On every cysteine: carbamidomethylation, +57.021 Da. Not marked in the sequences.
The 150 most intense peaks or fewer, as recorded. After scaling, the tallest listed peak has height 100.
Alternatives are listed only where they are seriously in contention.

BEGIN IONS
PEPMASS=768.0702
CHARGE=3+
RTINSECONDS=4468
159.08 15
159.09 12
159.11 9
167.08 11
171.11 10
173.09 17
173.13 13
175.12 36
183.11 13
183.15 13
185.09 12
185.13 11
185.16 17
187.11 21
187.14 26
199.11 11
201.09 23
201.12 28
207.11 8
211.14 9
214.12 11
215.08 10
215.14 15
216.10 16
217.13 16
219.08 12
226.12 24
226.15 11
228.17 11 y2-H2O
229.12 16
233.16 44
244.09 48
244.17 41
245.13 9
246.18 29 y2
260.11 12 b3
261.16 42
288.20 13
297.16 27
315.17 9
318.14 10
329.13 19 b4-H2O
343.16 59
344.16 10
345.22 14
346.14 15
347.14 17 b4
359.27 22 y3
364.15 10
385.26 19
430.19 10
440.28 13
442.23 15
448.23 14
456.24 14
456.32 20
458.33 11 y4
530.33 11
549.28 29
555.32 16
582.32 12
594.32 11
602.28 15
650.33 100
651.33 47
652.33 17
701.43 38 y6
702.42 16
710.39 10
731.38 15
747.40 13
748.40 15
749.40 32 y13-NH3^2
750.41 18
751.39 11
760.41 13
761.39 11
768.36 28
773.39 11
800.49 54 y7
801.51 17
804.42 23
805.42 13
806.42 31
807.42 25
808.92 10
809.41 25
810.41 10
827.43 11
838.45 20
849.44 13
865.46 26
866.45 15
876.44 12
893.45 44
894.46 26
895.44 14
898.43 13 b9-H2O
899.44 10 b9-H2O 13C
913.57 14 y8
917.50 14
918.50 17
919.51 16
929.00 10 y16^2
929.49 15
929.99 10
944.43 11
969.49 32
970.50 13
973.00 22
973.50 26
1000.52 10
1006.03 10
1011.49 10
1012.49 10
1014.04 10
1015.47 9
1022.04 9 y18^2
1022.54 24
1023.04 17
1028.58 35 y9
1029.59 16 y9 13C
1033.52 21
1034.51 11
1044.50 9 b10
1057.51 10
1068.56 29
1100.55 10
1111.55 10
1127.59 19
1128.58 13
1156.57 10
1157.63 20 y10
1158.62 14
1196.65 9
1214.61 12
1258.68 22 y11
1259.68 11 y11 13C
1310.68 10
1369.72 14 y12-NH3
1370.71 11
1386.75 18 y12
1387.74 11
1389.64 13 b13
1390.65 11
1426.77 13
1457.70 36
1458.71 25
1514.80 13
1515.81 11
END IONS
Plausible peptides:
1) GAMSVNEVKQTEDIVNEVIVK [confident, 99%]
Formula: C98H168N26O35S | Calculated mass: 2301.1886 Da | Error: +0.1 ppm | Share of listed intensity explained: 17% | From protein: Alanine--tRNA ligase (DPMN_169393, A0A9D4DV47) | Residues: 479-499 | Taxon: Dreissena polymorpha

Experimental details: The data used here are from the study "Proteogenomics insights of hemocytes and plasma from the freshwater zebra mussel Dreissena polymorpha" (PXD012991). Organism of origin: Dreissena polymorpha. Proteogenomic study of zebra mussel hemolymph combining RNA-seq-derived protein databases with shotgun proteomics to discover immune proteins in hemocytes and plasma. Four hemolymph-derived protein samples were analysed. Digestion enzyme: trypsin. Spectra were acquired on Q Exactive.